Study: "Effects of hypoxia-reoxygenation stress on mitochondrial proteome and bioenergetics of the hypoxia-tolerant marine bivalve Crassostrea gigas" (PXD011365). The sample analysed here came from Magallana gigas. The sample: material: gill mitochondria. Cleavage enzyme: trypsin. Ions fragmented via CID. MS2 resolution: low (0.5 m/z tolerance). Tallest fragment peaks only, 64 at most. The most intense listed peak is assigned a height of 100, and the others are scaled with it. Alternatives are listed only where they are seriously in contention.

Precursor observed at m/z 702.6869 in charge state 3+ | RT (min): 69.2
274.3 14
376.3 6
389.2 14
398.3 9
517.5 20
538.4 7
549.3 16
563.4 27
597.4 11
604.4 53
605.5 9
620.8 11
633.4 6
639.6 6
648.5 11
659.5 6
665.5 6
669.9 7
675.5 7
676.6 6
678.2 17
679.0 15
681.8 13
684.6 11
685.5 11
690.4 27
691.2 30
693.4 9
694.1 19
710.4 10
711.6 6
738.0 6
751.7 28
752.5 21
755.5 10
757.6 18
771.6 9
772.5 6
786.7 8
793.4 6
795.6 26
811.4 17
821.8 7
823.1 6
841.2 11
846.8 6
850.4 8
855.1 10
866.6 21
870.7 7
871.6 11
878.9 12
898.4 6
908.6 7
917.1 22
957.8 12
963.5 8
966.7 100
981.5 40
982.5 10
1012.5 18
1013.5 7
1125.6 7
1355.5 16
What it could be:
#1 VGAAVAQITSNIDDFSQDVR: confident, 99%
Chemical formula: C89H144N26O33
Error: -0.0 ppm
Bonds covered: 14 of 19
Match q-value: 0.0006
Neutral mass: 2105.039 Da
Order taken from the database: V1-V5, A6-Q7
Assigned peaks:
274.3 14 (y2)
376.3 6 (y6++)
389.2 14 (y3)
398.3 9 (b5)
517.5 20 (y4)
538.4 7 (?)
549.3 16 (?)
563.4 27 (b12++)
597.4 11 (b7)
604.4 53 (y5)
605.5 9 (y5 iso1)
620.8 11 (b13++)
633.4 6 (?)
639.6 6 (y11-H2O++)
648.5 11 (y11++)
659.5 6 (?)
665.5 6 (?)
669.9 7 (?)
675.5 7 (?)
676.6 6 (?)
678.2 17 (?)
679.0 15 (?)
681.8 13 (?)
684.6 11 (?)
685.5 11 (?)
690.4 27 (?)
691.2 30 (?)
693.4 9 (?)
694.1 19 (?)
710.4 10 (b8)
711.6 6 (?)
738.0 6 (?)
751.7 28 (?)
752.5 21 (?)
755.5 10 (y13++)
757.6 18 (?)
771.6 9 (?)
772.5 6 (?)
786.7 8 (b16-H2O++)
793.4 6 (b9-H2O)
795.6 26 (b16++)
811.4 17 (b9)
821.8 7 (?)
823.1 6 (?)
841.2 11 (?)
846.8 6 (?)
850.4 8 (?)
855.1 10 (y15++)
866.6 21 (y7)
870.7 7 (?)
871.6 11 (?)
878.9 12 (?)
898.4 6 (b10)
908.6 7 (?)
917.1 22 (b18++)
957.8 12 (b19-H2O++)
963.5 8 (y8-H2O)
966.7 100 (b19++)
981.5 40 (y8)
982.5 10 (y8 iso1)
1012.5 18 (b11)
1013.5 7 (b11 iso1)
1125.6 7 (b12)
1355.5 16 (?)